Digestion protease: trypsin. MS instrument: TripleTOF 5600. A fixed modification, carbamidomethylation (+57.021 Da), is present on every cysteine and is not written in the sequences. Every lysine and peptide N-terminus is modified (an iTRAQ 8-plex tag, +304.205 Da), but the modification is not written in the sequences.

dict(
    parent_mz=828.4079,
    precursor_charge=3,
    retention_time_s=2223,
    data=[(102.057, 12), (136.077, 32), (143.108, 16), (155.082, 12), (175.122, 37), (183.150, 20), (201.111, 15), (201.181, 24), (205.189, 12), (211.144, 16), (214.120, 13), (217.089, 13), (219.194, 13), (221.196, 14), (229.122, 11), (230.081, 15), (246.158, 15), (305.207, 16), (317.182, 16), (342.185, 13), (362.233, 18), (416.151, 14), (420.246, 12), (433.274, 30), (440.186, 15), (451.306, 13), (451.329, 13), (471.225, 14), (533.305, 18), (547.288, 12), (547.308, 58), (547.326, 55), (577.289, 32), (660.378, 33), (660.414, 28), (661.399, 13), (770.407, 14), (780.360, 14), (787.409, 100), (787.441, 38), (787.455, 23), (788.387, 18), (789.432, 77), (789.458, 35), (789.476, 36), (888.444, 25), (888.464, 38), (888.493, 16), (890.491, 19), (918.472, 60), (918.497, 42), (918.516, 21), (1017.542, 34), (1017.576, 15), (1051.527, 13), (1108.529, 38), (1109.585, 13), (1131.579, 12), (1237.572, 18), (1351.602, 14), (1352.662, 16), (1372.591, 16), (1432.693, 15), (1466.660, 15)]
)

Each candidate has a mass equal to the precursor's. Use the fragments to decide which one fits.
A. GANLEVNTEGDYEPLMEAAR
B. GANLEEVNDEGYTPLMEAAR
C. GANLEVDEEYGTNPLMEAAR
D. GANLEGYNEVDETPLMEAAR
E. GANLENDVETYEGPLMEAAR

GANLEEVNDEGYTPLMEAAR, listed as B. Matches among the b and y ions: 8 for A, 16 for B, 8 for C, 8 for D and 8 for E.

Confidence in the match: near certain
Assigned peaks: immonium Y at 136.08, y1 at 175.12, internal-PL-CO at 183.15, internal-PL at 211.14, y2 at 246.16, internal-PLM at 342.19, b1 at 362.23, b2 at 433.27, internal-PLME at 471.23, b3 at 547.31, y7 at 787.41, b5 at 789.43, y8 at 888.46, a6 at 890.49, b6 at 918.47, b7 at 1017.54, y9 at 1051.53, y10 at 1108.53, b8 at 1131.58, y11 at 1237.57, b11 at 1432.69, y13 at 1466.66